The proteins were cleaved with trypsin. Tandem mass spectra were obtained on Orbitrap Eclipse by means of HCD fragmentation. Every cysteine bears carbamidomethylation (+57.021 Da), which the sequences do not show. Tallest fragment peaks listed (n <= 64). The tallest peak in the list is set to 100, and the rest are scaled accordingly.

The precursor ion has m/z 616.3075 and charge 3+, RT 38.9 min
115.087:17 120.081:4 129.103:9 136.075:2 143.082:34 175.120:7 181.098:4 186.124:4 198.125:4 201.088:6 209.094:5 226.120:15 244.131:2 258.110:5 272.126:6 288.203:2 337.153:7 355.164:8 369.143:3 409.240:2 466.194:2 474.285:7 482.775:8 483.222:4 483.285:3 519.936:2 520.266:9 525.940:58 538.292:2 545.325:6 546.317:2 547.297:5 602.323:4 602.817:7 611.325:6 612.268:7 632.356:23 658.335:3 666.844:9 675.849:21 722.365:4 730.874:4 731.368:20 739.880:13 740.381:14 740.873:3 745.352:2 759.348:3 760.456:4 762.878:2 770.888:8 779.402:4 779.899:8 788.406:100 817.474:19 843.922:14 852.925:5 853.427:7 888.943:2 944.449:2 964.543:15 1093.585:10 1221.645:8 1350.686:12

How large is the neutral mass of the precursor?
From (m/z − 1.00728) × 3 we get 1845.901 Da.

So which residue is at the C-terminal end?
Arginine (R)

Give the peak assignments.
175.120: y1; 288.203: y2; 474.285: y3; 545.325: y4; 632.356: y5; 760.456: y6; 817.474: y7; 409.240: y7²⁺; 964.543: y8; 482.775: y8²⁺; 1093.585: y9; 547.297: y9²⁺; 1221.645: y10; 611.325: y10²⁺; 1350.686: y11; 675.849: y11²⁺; 739.880: y12²⁺; 788.406: y13²⁺; 525.940: y13³⁺; 852.925: y14²⁺; 143.082: b2; 272.126: b3; 538.292: y9-H2O²⁺; 602.323: y10-H2O²⁺; 602.817: y10-NH3²⁺; 666.844: y11-H2O²⁺; 730.874: y12-H2O²⁺; 731.368: y12-NH3²⁺; 779.402: y13-H2O²⁺; 779.899: y13-NH3²⁺; 843.922: y14-H2O²⁺; 115.087: a2; 244.131: a3; 186.124: int(GK); 198.125: int(PQ-CO); 201.088: int(AE); 226.120: int(PQ); 258.110: int(QE); 337.153: int(EPQ-H2O); 355.164: int(EPQ); 483.222: int(PQEQ); 612.268: int(PQEQE); 120.081: imm F; 740.381: y12²⁺ M+1; 853.427: y14²⁺ M+1

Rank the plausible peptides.
AAEPQEQEFGKSAWIR (prob. 99%)